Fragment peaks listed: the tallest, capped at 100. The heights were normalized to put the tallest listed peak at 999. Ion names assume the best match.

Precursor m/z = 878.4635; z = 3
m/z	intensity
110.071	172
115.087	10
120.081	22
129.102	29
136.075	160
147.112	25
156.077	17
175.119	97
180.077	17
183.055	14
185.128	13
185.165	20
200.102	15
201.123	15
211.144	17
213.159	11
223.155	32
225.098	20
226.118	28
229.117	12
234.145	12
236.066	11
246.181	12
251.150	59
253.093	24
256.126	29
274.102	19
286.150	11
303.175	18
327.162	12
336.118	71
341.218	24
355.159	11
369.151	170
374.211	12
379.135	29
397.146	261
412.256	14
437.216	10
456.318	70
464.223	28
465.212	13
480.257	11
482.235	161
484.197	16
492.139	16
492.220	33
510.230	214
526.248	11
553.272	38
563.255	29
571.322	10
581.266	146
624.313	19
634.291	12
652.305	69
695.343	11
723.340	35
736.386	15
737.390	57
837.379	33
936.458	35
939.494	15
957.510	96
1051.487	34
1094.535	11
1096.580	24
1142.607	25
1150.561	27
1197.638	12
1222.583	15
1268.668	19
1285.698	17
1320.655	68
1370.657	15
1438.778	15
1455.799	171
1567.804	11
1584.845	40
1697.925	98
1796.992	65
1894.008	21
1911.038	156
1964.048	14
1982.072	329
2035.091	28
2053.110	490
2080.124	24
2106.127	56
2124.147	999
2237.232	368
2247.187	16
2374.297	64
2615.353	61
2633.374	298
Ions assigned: 110.071 = Imm-H; 175.119 = y1; 185.128 = int(LA); 185.165 = int(VL-CO); 200.102 = int(AQ); 213.159 = int(VL); 223.155 = int(HL-CO); 225.098 = int(DH-CO); 251.150 = int(HL); 253.093 = int(DH); 286.150 = y2-NH3; 303.175 = y2; 369.151 = a4; 374.211 = y3; 379.135 = b4-H2O; 397.146 = b4; 437.216 = int(DHLA); 482.235 = a5; 492.220 = b5-H2O; 510.230 = b5; 553.272 = a6; 563.255 = b6-H2O; 571.322 = y5-NH3; 581.266 = b6; 624.313 = a7; 634.291 = b7-H2O; 652.305 = b7; 695.343 = a8; 723.340 = b8; 837.379 = b9; 936.458 = b10; 939.494 = y10-H2O; 957.510 = y10; 1096.580 = y11-NH3; 1197.638 = y12-NH3; 1268.668 = y13-NH3; 1285.698 = y13; 1438.778 = y15-NH3; 1455.799 = y15; 1567.804 = y16-NH3; 1584.845 = y16; 1697.925 = y17; 1796.992 = y18; 1894.008 = y19-NH3; 1911.038 = y19; 1964.048 = y20-H2O; 1982.072 = y20; 2035.091 = y21-H2O; 2053.110 = y21; 2106.127 = y22-H2O; 2124.147 = y22; 2237.232 = y23; 2374.297 = y24; 2633.374 = precursor
Call: SGDHLAAANVLEGLATRPGSGATLAQR - 99%
Formula: C110H185N37O38
Theoretical neutral mass: 2632.3681 Da
Matched intensity: 82%
Bonds covered: 15 of 26
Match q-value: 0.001
Observed mass: 2632.369 Da
Residues whose order the peaks leave open: S1-D3, G13-L14, A15-R17, P18-L24

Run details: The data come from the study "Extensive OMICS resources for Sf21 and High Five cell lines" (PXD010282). Organisms in this study: Spodoptera frugiperda and Trichoplusia ni. Conditions of this sample: strain: Sf21; material: cells; extract: tryptic peptides, high pH reversed-phase prefractionated; method: MaxQuant Andromeda peak list, HCD FTMS. The peptides come from proteins digested with trypsin. Fragments with a clear isotope pattern were recalculated as singly charged ions.